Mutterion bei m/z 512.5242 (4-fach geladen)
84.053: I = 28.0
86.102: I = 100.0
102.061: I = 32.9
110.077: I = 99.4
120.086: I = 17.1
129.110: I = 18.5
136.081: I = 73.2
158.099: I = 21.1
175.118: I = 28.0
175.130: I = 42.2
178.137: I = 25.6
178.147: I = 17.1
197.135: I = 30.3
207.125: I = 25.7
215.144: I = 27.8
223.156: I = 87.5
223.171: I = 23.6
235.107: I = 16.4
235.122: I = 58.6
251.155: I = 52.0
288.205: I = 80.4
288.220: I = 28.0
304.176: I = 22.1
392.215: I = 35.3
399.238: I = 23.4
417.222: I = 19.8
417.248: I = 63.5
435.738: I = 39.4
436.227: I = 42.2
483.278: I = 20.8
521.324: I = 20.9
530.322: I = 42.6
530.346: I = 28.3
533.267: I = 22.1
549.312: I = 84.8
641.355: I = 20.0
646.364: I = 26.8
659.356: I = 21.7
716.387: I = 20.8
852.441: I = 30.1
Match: HIANIPHSIAYNGEIEIR
Match probability: 0.99
Modified residues: none
Formula: C91H143N27O27
Protein match: DNA ligase (ligA, Q9ZLM1)
Residues: 148-165
Order taken from the database: H1-I2, A3-N4, I9-N12
Fragment ions:
84.053: I = 28.0 unassigned
86.102: I = 100.0 unassigned
102.061: I = 32.9 unassigned
110.077: I = 99.4 unassigned
120.086: I = 17.1 unassigned
129.110: I = 18.5 imm. R
136.081: I = 73.2 unassigned
158.099: I = 21.1 unassigned
175.118: I = 28.0 y1
175.130: I = 42.2 unassigned
178.137: I = 25.6 unassigned
178.147: I = 17.1 unassigned
197.135: I = 30.3 unassigned
207.125: I = 25.7 internal PH-CO
215.144: I = 27.8 unassigned
223.156: I = 87.5 a2
223.171: I = 23.6 unassigned
235.107: I = 16.4 internal AY
235.122: I = 58.6 internal PH
251.155: I = 52.0 b2
288.205: I = 80.4 y2
288.220: I = 28.0 unassigned
304.176: I = 22.1 b3-H2O
392.215: I = 35.3 b7²⁺
399.238: I = 23.4 y3-H2O
417.222: I = 19.8 unassigned
417.248: I = 63.5 y3
435.738: I = 39.4 b8²⁺
436.227: I = 42.2 b4
483.278: I = 20.8 b9-H2O²⁺
521.324: I = 20.9 a5
530.322: I = 42.6 y4
530.346: I = 28.3 unassigned
533.267: I = 22.1 unassigned
549.312: I = 84.8 b5
641.355: I = 20.0 y5-H2O
646.364: I = 26.8 b6
659.356: I = 21.7 y5
716.387: I = 20.8 y6
852.441: I = 30.1 b8-H2O

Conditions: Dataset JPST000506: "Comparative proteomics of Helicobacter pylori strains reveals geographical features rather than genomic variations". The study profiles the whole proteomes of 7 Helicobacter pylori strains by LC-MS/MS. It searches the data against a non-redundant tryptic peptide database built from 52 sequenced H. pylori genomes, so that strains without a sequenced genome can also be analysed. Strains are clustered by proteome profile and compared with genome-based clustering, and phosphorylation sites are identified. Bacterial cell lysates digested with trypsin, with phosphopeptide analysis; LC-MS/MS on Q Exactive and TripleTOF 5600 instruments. Sample conditions: organism: Helicobacter pylori. Cleaved with trypsin.